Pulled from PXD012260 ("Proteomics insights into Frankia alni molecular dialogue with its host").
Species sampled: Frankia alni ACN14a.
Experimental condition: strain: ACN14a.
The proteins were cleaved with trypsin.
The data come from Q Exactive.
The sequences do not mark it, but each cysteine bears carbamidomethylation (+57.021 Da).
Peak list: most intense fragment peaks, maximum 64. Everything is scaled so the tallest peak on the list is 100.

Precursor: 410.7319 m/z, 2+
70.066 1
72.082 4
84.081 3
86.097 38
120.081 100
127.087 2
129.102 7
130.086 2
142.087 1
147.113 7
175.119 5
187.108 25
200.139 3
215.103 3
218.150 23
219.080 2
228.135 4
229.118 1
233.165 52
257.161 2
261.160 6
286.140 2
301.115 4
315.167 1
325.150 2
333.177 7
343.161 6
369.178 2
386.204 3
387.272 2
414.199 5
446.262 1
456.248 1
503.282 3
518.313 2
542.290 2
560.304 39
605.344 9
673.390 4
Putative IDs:
1. FLGGLDAK | 0.99
Modifications: none | Cleavages seen: 7 of 7 | Protein: MoaD-like protein (Molybdopterin (MPT) synthase, small subunit chlorate resistance) (FRAAL1499, Q0RQL9) | Position in protein: 70-77 | Taxon: Frankia alni | Order not fixed by the main ion series: none
Ion assignments:
84.08 → imm(K-NH3)
86.10 → imm(L/I)
120.08 → imm(F)
129.10 → y1-H2O
130.09 → y1-NH3
147.11 → y1
200.14 → y2-H2O
218.15 → y2
228.14 → internal-LGG
229.12 → internal-LD
233.17 → a2
261.16 → b2
286.14 → internal-GLD
315.17 → y3-H2O
333.18 → y3
343.16 → internal-GGLD
446.26 → y4
503.28 → y5
542.29 → y6-H2O
560.30 → y6
673.39 → y7